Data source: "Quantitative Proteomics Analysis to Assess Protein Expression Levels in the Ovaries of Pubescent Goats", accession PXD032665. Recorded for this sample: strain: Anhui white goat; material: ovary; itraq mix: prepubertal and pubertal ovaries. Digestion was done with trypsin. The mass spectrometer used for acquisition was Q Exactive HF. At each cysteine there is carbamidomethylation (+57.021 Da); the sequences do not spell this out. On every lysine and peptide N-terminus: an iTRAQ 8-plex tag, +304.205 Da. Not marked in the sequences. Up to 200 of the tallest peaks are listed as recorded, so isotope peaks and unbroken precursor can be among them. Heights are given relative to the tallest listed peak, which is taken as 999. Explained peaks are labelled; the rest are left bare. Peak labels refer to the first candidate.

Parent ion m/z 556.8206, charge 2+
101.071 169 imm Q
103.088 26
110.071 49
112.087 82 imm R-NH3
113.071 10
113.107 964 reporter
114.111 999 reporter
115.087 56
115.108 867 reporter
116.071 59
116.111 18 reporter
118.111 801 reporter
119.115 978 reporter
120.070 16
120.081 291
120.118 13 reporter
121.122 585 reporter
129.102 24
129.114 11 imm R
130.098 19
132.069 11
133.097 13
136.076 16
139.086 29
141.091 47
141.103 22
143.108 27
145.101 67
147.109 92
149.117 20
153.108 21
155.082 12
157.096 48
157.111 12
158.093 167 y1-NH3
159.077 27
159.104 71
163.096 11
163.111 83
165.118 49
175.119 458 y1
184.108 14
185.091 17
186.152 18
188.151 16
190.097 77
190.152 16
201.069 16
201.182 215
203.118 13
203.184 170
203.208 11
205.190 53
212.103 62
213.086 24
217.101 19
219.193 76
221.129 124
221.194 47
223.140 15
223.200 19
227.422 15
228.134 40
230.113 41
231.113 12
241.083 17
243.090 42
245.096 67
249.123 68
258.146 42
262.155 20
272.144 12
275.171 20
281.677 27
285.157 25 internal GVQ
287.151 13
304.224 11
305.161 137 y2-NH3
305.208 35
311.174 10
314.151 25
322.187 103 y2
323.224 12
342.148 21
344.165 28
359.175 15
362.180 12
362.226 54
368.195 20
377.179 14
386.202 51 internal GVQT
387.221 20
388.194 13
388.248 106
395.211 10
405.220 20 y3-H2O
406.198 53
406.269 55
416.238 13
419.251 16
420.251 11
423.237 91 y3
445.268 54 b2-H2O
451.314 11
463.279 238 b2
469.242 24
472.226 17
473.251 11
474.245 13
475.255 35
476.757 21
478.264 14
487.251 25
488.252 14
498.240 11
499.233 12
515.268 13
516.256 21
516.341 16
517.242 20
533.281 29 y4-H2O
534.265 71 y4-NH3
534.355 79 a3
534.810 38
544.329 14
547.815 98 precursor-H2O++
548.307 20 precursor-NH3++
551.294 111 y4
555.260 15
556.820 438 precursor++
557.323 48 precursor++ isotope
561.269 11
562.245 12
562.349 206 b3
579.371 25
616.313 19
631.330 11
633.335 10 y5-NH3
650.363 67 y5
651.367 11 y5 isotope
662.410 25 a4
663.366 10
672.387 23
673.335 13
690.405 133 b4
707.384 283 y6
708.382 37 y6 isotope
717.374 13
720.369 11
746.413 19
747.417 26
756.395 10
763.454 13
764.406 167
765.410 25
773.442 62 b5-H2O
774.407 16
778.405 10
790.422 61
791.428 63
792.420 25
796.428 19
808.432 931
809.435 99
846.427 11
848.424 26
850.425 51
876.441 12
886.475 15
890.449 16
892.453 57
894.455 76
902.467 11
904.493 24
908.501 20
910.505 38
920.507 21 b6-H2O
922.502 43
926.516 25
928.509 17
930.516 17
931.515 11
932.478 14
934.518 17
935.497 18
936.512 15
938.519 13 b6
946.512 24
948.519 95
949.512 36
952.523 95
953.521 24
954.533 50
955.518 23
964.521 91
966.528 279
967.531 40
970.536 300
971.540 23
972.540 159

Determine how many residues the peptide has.
Its length is 7 residues.

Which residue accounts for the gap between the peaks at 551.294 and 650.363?
The difference is 99.069, which corresponds to valine (V), residue mass 99.068.

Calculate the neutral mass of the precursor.
1111.627 Da, the result of (m/z minus 1.00728) times 2.

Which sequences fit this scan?
TGVQTFR (99%)

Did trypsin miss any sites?
Missed sites: 0.